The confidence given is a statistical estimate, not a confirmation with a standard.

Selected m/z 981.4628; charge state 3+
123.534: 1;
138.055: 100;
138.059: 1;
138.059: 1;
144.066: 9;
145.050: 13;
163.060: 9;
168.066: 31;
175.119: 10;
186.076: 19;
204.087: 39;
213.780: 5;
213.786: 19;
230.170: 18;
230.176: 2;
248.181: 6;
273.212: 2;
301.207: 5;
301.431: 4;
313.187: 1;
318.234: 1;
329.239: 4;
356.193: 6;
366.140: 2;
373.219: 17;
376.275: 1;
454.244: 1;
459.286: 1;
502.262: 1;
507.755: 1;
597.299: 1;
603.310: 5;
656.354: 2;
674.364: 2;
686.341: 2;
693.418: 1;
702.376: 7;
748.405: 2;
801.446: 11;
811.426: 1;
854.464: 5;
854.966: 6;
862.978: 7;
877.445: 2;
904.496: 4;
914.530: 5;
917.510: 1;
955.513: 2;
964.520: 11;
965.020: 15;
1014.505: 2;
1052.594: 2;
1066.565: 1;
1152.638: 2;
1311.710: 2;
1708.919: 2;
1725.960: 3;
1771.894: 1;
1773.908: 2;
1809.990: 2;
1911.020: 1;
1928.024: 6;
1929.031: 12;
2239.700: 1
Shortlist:
- (tmt)-AN(HexNAc2Hex5)GTTHLVVTEPTR isolated at M+1 - 0.90
PTMs: a TMT 6/10/11-plex tag on the N-terminus and an N-glycan of composition HexNAc2Hex5 on N2; Calculated mass: 2940.3649 Da; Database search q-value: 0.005; Organism: Mus musculus; Neutral mass: 2941.367 Da (M+1 peak)
Peak assignments: y1 = 175.119 | y3 = 373.219 | y4 = 502.262 | y5 = 603.310 | y6 = 702.376 | y7 = 801.446 | y8 = 914.530 | y10 = 1152.638 | b1 = 301.207 | b5 = 674.364 | b6 = 811.426 | y3-17 = 356.193 | b5-18 = 656.354 | b7-17^2 = 454.244 | a1 = 273.212 | oxonium HexNAc fragment = 138.055 | oxonium HexNAc fragment = 144.066 | oxonium HexNAc-2H2O = 168.066 | oxonium HexNAc-H2O = 186.076 | oxonium HexNAc = 204.087 | oxonium HexHexNAc = 366.140 | Y0^2 = 862.978 | Y1^2 = 964.520 | Y1 = 1928.024 | whole tag = 230.170 | Y1^2 iso1 = 965.020 | Y1 iso1 = 1929.031

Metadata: The sample was obtained from Mus musculus. Enzymatic digestion was performed using trypsin. Acquired on Q Exactive HF with HCD.